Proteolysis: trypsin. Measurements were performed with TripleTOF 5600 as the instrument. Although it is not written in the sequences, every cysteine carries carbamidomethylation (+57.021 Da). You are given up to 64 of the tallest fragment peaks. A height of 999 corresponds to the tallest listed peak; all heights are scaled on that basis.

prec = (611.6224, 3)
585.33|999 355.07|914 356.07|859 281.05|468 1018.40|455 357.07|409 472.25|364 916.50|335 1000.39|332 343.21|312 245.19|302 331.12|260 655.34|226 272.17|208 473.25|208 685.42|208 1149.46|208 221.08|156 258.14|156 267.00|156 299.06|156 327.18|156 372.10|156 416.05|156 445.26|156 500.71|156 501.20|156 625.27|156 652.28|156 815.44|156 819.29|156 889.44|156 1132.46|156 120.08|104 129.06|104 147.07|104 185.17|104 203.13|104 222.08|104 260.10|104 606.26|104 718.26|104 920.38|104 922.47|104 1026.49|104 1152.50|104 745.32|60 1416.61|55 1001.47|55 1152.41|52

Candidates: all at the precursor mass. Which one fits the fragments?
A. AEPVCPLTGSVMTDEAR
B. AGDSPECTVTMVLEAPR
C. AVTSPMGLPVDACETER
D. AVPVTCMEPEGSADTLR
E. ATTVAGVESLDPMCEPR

Chosen: B (AGDSPECTVTMVLEAPR). The b and y ion matches total 0 for A, 10 for B, 0 for C, 0 for D and 1 for E.

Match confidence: very strong, 99%
Fragment annotation: 585.33 y5 | 1018.40 b10 | 472.25 y4 | 916.50 y8 | 1000.39 b10-18 | 343.21 y3 | 331.12 b4 | 272.17 y2 | 473.25 int(MVLE) | 1149.46 b11 | 815.44 y7 | 129.06 b2